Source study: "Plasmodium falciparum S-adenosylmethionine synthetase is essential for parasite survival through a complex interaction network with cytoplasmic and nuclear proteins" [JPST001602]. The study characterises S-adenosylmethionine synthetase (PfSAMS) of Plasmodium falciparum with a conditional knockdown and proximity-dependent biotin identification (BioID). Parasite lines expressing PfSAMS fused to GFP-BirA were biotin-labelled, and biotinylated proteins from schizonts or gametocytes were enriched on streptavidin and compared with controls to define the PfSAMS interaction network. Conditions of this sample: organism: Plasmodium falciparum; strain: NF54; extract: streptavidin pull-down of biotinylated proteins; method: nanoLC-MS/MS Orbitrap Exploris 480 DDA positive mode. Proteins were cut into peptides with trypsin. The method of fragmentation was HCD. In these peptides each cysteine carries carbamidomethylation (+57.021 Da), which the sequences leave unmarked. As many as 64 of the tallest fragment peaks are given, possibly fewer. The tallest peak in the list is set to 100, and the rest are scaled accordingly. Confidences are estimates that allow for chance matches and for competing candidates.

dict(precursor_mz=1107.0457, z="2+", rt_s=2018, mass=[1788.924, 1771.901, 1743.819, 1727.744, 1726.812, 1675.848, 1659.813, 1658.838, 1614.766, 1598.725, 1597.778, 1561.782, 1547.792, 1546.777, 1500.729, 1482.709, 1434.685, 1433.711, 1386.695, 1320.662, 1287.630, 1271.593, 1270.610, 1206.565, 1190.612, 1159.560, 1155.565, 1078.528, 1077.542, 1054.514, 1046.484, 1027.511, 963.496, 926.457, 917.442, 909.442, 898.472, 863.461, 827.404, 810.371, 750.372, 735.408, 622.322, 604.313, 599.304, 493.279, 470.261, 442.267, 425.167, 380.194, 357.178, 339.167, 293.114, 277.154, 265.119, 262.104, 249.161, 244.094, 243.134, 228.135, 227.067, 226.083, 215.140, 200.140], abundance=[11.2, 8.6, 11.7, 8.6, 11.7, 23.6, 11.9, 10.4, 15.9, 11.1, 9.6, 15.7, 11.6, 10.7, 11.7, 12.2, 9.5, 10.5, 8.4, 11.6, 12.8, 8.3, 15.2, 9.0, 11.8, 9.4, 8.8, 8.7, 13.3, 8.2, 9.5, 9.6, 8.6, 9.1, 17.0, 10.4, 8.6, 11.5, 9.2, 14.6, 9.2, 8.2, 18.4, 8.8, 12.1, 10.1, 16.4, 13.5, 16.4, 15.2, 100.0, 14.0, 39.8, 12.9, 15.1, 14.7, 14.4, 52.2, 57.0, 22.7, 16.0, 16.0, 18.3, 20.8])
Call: LENLENNVQLEHLELYEN, confident
Molecular formula: C96H149N25O35
Bond coverage: 15 of 17
Measured neutral mass: 2212.077 Da
Order taken from the database: L1-E2, E17-N18
Marked peaks: [(262.104, "y2+"), (425.167, "y3+"), (917.442, "y7+"), (1046.484, "y8+"), (1159.560, "y9+"), (1287.630, "y10+"), (1386.695, "y11+"), (1500.729, "y12+"), (1614.766, "y13+"), (1743.819, "y14+"), (243.134, "b2+"), (357.178, "b3+"), (470.261, "b4+"), (599.304, "b5+"), (827.404, "b7+"), (926.457, "b8+"), (1054.514, "b9+"), (1433.711, "b12+"), (1546.777, "b13+"), (1675.848, "b14+"), (1788.924, "b15+"), (244.094, "y2-H2O+"), (1270.610, "y10-NH3+"), (1482.709, "y12-H2O+"), (1597.778, "y13-NH3+"), (1726.812, "y14-NH3+"), (339.167, "b3-H2O+"), (810.371, "b7-NH3+"), (909.442, "b8-NH3+"), (1771.901, "b15-NH3+"), (215.140, "a2+"), (442.267, "a4+"), (200.140, "int NL-CO"), (228.135, "int NL"), (249.161, "int LY-CO"), (265.119, "int YE-CO"), (277.154, "int LY"), (293.114, "int YE"), (380.194, "int LEH"), (493.279, "int LEHL"), (1547.792, "b13+ isotope")]